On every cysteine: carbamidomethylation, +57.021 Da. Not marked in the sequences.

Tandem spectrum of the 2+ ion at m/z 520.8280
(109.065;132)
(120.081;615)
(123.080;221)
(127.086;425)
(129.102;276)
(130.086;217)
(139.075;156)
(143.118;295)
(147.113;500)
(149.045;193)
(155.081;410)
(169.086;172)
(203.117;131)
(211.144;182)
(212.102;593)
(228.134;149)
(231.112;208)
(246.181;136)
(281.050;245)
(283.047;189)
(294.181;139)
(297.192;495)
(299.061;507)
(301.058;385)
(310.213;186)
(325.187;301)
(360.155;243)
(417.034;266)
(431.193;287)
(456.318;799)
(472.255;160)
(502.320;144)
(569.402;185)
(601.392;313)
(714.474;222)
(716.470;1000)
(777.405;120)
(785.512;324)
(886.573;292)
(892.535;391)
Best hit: [Delta:H(2)C(2)]-AGGVFLPIIK
Est. probability: 20%
Other possibilities: NIDKIPLVK at M+1 (15%)
More than one peptide fits the precursor and some of the fragments.
Measured neutral mass: 1039.641 Da
Assigned peaks (first sequence):
immonium F: 120.08
b3: 212.10
y1: 147.11
a2: 127.09
b2: 155.08
y8: 886.57
y1-H2O: 129.10
y1-NH3: 130.09

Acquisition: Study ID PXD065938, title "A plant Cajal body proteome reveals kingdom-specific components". The analysed material came from Nicotiana benthamiana. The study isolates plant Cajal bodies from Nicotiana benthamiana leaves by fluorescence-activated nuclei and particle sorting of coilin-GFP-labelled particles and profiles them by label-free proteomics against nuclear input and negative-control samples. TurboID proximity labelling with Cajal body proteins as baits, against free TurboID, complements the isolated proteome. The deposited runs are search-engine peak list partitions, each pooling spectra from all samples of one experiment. The proteins underwent trypsin digestion. The software merged each recognised isotope cluster into one peak at charge 1.